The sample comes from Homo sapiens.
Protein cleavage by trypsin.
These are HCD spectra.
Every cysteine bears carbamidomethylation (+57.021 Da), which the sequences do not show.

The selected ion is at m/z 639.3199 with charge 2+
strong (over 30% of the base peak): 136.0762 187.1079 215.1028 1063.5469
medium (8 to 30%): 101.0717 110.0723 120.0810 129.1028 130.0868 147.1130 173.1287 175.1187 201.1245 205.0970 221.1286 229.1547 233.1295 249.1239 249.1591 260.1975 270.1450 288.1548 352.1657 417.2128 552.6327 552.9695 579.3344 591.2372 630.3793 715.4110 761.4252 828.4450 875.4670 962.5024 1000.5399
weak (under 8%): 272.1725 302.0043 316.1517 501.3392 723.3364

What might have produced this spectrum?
{"DVTSNMEQIIK": "90%"}

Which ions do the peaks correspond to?
a2	187.1079
b2	215.1028
y9	1063.5469
y1	147.1130
y8	962.5024
y7	875.4670
a3	288.1548
y1-H2O	129.1028
y6	761.4252
y2	260.1975
imm(Q)	101.0717
y1-NH3	130.0868
int VT	201.1245
y5	630.3793
int VT-CO	173.1287
b3	316.1517
y4	501.3392

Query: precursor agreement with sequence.
The calculated m/z equals 639.3239; accordingly, the error equals -6.3 ppm.

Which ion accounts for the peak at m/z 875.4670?
mz=875.4670; ion=y7; description=the last 7 residues (NMEQIIK), charge 1+